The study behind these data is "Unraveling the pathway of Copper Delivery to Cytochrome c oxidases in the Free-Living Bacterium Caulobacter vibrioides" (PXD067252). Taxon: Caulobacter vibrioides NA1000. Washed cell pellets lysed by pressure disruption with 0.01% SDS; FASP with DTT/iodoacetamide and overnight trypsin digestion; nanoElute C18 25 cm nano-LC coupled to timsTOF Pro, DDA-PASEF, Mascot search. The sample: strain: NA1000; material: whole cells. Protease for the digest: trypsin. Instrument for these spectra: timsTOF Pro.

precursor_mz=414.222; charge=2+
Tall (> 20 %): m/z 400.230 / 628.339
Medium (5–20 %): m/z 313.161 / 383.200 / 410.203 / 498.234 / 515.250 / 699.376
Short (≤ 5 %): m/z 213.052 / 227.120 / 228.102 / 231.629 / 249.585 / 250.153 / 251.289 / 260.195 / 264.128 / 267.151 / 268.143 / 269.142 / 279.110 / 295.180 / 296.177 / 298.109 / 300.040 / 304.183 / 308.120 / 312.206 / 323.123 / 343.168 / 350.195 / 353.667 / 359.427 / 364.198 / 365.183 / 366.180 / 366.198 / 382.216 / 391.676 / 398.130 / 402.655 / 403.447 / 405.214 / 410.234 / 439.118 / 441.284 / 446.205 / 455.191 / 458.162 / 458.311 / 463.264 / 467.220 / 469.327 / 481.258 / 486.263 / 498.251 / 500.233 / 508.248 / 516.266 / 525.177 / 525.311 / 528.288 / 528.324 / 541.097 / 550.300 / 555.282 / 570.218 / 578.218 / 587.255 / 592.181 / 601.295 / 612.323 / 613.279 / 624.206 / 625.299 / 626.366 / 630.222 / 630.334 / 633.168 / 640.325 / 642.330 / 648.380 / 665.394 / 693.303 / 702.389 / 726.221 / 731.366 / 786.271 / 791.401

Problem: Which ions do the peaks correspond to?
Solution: 350.195 [y6++], 382.216 [y3-H2O], 383.200 [y3-NH3], 400.230 [y3], 405.214 [parent-H2O++], 410.203 [b4-H2O], 498.234 [y4-NH3], 628.339 [y5], 699.376 [y6]

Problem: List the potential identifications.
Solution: QALDPQR
Chance of being right: 98%

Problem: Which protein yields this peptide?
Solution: Integral membrane protein (CCNA_00516, A0A0H3C5M9), residues 71 to 77.

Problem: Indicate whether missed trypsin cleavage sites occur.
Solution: No missed cleavages.

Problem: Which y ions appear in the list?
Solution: y3, y5 and y6.